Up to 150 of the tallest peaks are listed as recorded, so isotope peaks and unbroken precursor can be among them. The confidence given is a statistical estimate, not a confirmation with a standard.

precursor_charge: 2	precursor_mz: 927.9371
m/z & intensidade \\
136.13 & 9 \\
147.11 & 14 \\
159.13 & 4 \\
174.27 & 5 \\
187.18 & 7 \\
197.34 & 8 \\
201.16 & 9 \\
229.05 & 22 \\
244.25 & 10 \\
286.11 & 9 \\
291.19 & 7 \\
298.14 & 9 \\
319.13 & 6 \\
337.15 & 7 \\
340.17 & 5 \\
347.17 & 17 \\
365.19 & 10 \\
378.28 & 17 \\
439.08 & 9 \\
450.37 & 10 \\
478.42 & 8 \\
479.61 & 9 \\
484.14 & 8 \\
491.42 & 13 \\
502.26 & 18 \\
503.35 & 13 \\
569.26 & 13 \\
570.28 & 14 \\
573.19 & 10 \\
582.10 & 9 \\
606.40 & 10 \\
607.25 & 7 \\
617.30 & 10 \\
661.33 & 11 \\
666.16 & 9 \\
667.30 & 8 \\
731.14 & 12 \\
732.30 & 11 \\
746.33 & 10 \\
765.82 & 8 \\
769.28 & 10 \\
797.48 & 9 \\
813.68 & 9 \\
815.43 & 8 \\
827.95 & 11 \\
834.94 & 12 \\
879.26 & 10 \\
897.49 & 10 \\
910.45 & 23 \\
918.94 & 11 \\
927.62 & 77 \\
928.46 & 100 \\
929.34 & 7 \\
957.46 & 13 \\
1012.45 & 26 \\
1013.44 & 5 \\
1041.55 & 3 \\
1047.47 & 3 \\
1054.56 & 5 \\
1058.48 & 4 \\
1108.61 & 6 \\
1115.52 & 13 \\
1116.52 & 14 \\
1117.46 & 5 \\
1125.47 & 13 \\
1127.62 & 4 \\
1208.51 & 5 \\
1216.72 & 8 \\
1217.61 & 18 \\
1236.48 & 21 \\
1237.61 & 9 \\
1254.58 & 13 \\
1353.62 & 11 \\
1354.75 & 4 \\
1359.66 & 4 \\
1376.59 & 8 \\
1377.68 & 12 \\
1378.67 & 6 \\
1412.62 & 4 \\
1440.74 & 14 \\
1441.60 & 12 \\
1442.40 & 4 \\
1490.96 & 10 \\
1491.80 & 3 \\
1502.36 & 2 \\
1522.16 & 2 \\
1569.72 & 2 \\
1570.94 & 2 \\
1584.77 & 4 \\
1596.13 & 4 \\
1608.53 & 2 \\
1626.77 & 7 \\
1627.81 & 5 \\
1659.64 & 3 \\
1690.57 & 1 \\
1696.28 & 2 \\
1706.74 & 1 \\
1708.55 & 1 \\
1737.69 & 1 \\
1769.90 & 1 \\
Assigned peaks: 147.11 (y1+), 291.19 (y3+), 378.28 (y4+), 491.42 (y5+), 606.40 (y6+), 769.28 (y7+), 897.49 (y8+), 1012.45 (y9+), 1125.47 (y10+), 1254.58 (y11+), 1353.62 (y12+), 1440.74 (y13+), 1569.72 (y14+), 1626.77 (y15+), 229.05 (b2+), 286.11 (b3+), 502.26 (b5+), 1708.55 (b16+), 1108.61 (y10-NH3+), 1608.53 (y15-H2O+), 1737.69 (y16-H2O+), 484.14 (b5-H2O+), 1690.57 (b16-H2O+), 201.16 (a2+), 1058.48 (a10+), 918.94 (precursor-H2O++), 136.13 (imm(Y)), 1013.44 (y9+ isotope), 1354.75 (y12+ isotope), 1441.60 (y13+ isotope), 1627.81 (y15+ isotope)
Best candidate: VEGESVT[+27.9949]LDQYDISGSK (confidence 0.90)
Modified residues: formylation on T7
Molecular formula: C78H123N19O33
Calculated monoisotopic mass: 1853.8531 Da
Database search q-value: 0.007
Protein's organism: Danio rerio
Observed mass: 1853.860 Da
Order not fixed by the main ion series: V1-E2, G15-S16

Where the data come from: Species sampled: Danio rerio. The peptides result from digestion with trypsin. Which instrument and fragmentation? LTQ Orbitrap and HCD. Fragment m/z values are accurate only to about 0.5.